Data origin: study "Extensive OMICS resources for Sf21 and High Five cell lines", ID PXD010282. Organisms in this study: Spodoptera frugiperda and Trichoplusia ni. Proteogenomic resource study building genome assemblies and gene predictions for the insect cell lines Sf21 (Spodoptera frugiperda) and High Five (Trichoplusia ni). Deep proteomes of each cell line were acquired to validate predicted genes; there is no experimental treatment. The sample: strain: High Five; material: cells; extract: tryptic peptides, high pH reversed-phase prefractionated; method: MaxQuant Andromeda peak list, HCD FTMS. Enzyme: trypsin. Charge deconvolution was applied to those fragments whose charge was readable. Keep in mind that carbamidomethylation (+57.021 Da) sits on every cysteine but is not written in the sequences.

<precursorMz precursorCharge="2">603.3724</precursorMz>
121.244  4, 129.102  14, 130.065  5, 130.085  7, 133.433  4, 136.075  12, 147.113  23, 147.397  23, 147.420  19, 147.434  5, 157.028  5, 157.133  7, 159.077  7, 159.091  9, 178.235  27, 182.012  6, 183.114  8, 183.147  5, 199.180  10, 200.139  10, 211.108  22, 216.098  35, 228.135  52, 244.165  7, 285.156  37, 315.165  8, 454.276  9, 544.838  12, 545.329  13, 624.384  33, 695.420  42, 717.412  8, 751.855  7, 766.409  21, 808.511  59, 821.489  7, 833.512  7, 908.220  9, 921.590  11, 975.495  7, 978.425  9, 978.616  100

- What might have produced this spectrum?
  VQGILAGIHAVK [confident]

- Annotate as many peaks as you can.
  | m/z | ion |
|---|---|
| 129.102 | y1-H2O |
| 130.085 | y1-NH3 |
| 147.113 | y1 |
| 200.139 | a2 |
| 211.108 | b2-NH3 |
| 228.135 | b2 |
| 285.156 | b3 |
| 454.276 | y4 |
| 545.329 | y11-NH3 2+ |
| 624.384 | y6 |
| 695.420 | y7 |
| 808.511 | y8 |
| 921.590 | y9 |
| 978.616 | y10 |

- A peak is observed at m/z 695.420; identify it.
  m/z 695.420: y7, the last 7 residues (AGIHAVK), charge 1+.

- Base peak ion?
  The signal at m/z 978.616 is annotated y10: the last 10 residues (GILAGIHAVK), charge 1+.

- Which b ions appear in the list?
  b2 and b3.

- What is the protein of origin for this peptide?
  Fanconi anemia group D2 protein (LOC113492902, A0A7E5VDV2, Trichoplusia ni), residues 529 to 540.